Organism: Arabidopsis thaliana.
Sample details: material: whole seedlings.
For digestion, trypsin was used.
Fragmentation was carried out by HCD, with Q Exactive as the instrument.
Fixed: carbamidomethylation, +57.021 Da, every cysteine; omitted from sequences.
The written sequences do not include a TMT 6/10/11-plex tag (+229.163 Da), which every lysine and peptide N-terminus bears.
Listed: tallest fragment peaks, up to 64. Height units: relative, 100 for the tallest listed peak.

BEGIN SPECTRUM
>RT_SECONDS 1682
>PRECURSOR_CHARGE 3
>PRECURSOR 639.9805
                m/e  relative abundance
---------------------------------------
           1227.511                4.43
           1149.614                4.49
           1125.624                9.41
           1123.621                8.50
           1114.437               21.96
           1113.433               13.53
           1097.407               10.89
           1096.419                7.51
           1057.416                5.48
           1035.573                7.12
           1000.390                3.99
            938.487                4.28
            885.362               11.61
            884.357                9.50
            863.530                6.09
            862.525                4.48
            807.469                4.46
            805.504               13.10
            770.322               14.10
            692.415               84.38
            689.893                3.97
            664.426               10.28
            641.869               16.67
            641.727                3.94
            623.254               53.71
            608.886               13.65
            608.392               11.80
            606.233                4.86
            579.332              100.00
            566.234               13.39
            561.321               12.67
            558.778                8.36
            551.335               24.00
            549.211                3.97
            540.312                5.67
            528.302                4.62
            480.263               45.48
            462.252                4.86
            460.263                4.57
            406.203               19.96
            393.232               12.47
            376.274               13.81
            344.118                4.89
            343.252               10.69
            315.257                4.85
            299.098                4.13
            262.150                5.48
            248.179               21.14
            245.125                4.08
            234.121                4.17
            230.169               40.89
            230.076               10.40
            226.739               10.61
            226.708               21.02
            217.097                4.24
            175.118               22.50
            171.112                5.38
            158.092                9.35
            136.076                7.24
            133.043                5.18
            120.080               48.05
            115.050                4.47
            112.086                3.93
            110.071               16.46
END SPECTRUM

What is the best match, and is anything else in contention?
YSVIIGGDNFGCGSSR
Confidence in the match: 99%

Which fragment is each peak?
112.086 is immonium R-NH3 | 115.050 is int. GG | 120.080 is immonium F | 133.043 is immonium C(cam) | 136.076 is immonium Y | 158.092 is y1-NH3 | 171.112 is int. IG | 175.118 is y1 | 230.076 is int. DN | 230.169 is intact tag | 245.125 is y2-NH3 | 262.150 is y2 | 344.118 is int. GGDN | 393.232 is b1 | 406.203 is y4 | 462.252 is b2-H2O | 480.263 is b2 | 549.211 is y5-NH3 | 551.335 is a3 | 561.321 is b3-H2O | 566.234 is y5 | 579.332 is b3 | 606.233 is y6-NH3 | 623.254 is y6 | 664.426 is a4 | 692.415 is b4 | 770.322 is y7 | 805.504 is b5 | 862.525 is b6 | 884.357 is y8 | 1113.433 is y11

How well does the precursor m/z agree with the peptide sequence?
Compared with the calculated m/z (639.9824), the error amounts to -3.0 ppm.

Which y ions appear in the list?
y1, y2, y4, y5, y6, y7, y8 and y11.